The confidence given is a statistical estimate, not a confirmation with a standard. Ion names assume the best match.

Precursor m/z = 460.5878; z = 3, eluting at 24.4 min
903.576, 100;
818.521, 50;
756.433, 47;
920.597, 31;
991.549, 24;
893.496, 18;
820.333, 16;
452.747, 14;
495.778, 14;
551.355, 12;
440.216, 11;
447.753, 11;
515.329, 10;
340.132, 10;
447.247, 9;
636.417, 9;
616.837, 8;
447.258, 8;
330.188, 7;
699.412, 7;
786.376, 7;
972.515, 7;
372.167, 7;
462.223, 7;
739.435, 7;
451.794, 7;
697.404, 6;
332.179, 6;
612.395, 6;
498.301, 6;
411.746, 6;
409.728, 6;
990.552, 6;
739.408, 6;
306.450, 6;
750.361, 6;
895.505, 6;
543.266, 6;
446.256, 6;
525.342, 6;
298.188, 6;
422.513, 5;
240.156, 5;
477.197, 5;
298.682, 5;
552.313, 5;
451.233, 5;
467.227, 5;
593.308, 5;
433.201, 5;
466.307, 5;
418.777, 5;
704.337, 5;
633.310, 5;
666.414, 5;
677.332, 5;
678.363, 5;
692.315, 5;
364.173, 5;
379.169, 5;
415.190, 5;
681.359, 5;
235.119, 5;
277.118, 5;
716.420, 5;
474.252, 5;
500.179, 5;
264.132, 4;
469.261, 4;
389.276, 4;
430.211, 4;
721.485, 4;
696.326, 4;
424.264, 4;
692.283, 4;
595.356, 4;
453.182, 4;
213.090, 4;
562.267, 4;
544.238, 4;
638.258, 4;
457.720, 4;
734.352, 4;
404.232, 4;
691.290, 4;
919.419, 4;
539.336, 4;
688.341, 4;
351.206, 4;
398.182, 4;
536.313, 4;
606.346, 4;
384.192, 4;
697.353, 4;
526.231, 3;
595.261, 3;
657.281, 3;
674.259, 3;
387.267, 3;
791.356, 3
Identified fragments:
387.267: y3
515.329: y4
612.395: y5
699.412: y6
756.433: y7
893.496: y8
447.247: y8(2+)
990.552: y9
495.778: y9(2+)
552.313: y10(2+)
616.837: y11(2+)
277.118: b2
498.301: y4-NH3
595.356: y5-NH3
739.408: y7-NH3
750.361: b7-H2O
379.169: int(PHGS)
Top hit: FELPHGSPQLVR
Est. probability: 0.99
Modified residues: none
Precursor error: +4.2 ppm
Share of listed intensity explained: 21%
Protein match: Kinase suppressor of Ras 1 (Ksr1, Q61097)
Position in protein: 314-325
Protein's organism: Mus musculus

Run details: Sample species: Mus musculus. Enzyme: trypsin. Instrument and fragmentation method: Q Exactive HF, CID.